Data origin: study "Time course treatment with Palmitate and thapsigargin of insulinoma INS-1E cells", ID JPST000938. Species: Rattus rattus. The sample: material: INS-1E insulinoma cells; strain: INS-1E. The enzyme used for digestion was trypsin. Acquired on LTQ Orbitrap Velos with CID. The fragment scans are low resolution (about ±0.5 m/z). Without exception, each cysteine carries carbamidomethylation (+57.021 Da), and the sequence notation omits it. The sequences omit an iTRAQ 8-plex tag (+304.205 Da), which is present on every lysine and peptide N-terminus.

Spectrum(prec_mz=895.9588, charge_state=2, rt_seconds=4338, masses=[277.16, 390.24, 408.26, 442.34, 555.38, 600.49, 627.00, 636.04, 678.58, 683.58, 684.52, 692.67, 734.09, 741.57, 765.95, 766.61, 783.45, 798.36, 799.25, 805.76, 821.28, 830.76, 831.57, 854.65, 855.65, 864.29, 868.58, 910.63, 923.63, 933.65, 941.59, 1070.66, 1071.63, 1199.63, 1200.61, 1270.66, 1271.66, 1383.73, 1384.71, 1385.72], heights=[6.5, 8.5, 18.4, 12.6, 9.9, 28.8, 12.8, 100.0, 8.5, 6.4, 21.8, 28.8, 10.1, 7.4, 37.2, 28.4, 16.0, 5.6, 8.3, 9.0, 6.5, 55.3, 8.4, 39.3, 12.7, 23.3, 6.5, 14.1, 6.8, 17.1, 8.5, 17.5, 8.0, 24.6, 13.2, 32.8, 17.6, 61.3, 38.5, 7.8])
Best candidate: HLEGLSEEAIM[Oxidation]EL - near certain
Error: -2.5 ppm
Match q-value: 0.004
Protein: Phosphoglycerate mutase 1 (Pgam1, P25113)
Protein positions: 196-208
Cleavage: one end was not made by the enzyme
Marked peaks: {"y3": 408.26, "b1": 442.34, "b2": 555.38, "b3": 684.52, "b4": 741.57, "b5": 854.65, "b6": 941.59, "b7": 1070.66, "b8": 1199.63, "b8++": 600.49, "b9": 1270.66, "b9++": 636.04, "b10": 1383.73, "b10++": 692.67, "b11++": 765.95, "b12++": 830.76, "y3-H2O": 390.24, "b6-H2O": 923.63, "b10-H2O++": 683.58, "b5 M+1": 855.65, "b7 M+1": 1071.63, "b8 M+1": 1200.61, "b9 M+1": 1271.66, "b10 M+1": 1384.71}